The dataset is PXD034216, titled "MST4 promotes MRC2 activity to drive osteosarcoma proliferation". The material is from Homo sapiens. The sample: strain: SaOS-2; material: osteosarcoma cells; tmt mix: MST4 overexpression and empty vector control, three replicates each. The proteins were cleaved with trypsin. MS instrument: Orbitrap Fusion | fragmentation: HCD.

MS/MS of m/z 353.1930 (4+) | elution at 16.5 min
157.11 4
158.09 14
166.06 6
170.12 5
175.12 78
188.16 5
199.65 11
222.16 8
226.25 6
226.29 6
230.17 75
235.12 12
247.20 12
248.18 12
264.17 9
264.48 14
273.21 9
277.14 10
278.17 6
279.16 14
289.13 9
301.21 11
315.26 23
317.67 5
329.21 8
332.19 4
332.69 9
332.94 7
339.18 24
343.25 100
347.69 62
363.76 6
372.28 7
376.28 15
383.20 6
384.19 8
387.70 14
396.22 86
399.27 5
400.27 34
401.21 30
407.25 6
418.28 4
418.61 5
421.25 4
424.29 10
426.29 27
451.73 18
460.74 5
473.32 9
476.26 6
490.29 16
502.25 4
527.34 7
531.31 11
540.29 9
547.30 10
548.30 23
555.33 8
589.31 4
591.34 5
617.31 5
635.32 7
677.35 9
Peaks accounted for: 157.11 y1-H2O, 158.09 y1-NH3, 175.12 y1, 230.17 whole tag, 235.12 internal PH, 264.48 y6³⁺, 279.16 y4²⁺, 315.26 a1, 339.18 y5-NH3²⁺, 343.25 b1, 347.69 y5²⁺, 383.20 y3-H2O, 384.19 y3-NH3, 387.70 y6-NH3²⁺, 396.22 y6²⁺, 401.21 y3, 426.29 b2-CH4SO, 451.73 y7-H2O²⁺, 460.74 y7²⁺, 490.29 b2, 540.29 y4-NH3, 555.33 b3-CH4SO, 591.34 a3, 617.31 internal PHRPE, 677.35 y5-NH3
Putative peptide: (+229.16)-LM(+15.99)EPHRPER
Match probability: 99%
Modifications: a TMT 6/10/11-plex tag on the N-terminus and oxidation on M2 | Formula: C57[13C]4H101N18[15N]O17S | Calculated mass: 1408.7448 Da | Intensity explained: 67% | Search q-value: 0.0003 | From protein: Protein phosphatase 1F (PPM1F, P49593) | Measured neutral mass: 1408.743 Da